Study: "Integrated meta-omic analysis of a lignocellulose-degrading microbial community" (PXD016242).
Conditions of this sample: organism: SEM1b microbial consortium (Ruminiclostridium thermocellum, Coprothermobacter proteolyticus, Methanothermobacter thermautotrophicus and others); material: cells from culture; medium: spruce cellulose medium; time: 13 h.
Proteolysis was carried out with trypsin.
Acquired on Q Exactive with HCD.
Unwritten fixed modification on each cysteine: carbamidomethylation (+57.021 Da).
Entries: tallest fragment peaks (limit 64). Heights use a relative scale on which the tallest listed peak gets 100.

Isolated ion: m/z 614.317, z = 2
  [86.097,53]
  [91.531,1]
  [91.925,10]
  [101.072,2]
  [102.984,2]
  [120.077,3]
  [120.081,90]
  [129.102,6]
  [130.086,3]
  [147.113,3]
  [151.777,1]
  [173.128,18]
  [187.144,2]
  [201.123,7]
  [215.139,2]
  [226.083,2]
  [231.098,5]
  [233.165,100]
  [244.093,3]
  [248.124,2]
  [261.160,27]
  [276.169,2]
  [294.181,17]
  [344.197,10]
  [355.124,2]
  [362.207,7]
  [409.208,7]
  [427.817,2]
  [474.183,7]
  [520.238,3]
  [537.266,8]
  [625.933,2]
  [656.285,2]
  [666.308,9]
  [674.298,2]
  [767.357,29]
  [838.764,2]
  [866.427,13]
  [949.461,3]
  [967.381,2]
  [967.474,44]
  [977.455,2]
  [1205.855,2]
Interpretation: FITVTEQDFK (99%)
Formula: C57H86N12O18 | Share of listed intensity explained: 92% | Bonds covered: 8 of 9 | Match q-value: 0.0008 | Protein: Alkyl hydroperoxide reductase C (Cthe_1965, A3DGV4) | Precursor neutral mass: 1226.619 Da
Peak assignments:
147.113 → y1
294.181 → y2
409.208 → y3
537.266 → y4
666.308 → y5
767.357 → y6
866.427 → y7
967.474 → y8
261.160 → b2
362.207 → b3
129.102 → y1-H2O
130.086 → y1-NH3
276.169 → y2-H2O
520.238 → y4-NH3
949.461 → y8-H2O
344.197 → b3-H2O
233.165 → a2
173.128 → internal TV-CO
187.144 → internal IT-CO
201.123 → internal TV
215.139 → internal IT
231.098 → internal TE
244.093 → internal QD
474.183 → internal TEQD
86.097 → immonium L/I
101.072 → immonium Q
120.081 → immonium F